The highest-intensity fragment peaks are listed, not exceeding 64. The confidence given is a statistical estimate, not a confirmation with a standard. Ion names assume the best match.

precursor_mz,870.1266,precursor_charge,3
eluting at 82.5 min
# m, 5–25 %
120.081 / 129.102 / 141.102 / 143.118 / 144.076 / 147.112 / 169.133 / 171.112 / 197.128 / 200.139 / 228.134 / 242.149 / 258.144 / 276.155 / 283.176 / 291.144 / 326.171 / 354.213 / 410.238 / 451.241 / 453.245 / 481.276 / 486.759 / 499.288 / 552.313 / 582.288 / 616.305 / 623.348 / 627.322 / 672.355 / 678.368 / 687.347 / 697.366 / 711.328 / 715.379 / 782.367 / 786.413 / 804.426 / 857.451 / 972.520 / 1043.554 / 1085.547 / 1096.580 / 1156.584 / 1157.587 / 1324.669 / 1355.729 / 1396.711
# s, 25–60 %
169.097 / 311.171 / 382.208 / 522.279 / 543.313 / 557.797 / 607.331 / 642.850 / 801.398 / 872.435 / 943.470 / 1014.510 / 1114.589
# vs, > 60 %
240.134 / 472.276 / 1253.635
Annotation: 147.112 is y1, 276.155 is y2, 472.276 is y4, 543.313 is y5, 672.355 is y6, 801.398 is y7, 872.435 is y8, 943.470 is y9, 1014.510 is y10, 1085.547 is y11, 1156.584 is y12, 1253.635 is y13, 627.322 is y13++, 1324.669 is y14, 171.112 is b2, 499.288 is b6, 804.426 is b9, 972.520 is b11, 1043.554 is b12, 1114.589 is b13, 1355.729 is b16, 129.102 is y1-H2O, 258.144 is y2-H2O, 410.238 is b5-H2O, 481.276 is b6-H2O, 715.379 is b8-H2O, 786.413 is b9-H2O, 1096.580 is b13-H2O, 143.118 is a2, 141.102 is internal AP-CO, 169.097 is internal AP, 169.133 is internal PV-CO, 197.128 is internal PV, 240.134 is internal APA, 242.149 is internal AAV, 311.171 is internal APAA, 326.171 is internal PVE, 382.208 is internal PAAAA, 453.245 is internal PAAAAA, 120.081 is imm(F), 1157.587 is y12 13C
Top candidate: LGVSAASFAPAAAVAAPAAAAAEEAPVEK [99%]
Molecular formula: C116H186N30O38
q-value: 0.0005

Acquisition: Organism: Triticum aestivum. The sample: material: leaf. Digestion: trypsin. For these measurements the instrument was Orbitrap Fusion.